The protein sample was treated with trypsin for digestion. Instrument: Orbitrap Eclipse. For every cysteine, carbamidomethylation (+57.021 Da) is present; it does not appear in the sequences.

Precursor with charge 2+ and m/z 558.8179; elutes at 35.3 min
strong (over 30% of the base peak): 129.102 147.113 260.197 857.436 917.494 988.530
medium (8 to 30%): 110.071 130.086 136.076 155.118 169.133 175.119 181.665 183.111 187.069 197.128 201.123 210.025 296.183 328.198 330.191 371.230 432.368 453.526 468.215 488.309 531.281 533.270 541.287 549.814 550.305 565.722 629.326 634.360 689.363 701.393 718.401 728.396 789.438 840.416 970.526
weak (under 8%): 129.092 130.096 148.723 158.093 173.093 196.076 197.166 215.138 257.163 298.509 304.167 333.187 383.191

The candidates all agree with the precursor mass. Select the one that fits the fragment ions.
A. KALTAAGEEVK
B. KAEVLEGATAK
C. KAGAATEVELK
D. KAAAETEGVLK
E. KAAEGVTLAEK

C - KAGAATEVELK. Matches (b and y ions) = 4 for A, 4 for B, 13 for C, 6 for D and 4 for E.

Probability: 0.99
Annotated peaks:
mz,ion
129.102,y1-H2O
130.086,y1-NH3
147.113,y1
173.093,internal-AT
183.111,b2-NH3
257.163,b3
260.197,y2
328.198,b4
371.230,y3-H2O
488.309,y4
549.814,p-H2O++
550.305,p-NH3++
629.326,b7
718.401,y6
728.396,b8
789.438,y7
840.416,b9-NH3
857.436,b9
917.494,y9
970.526,b10
988.530,y10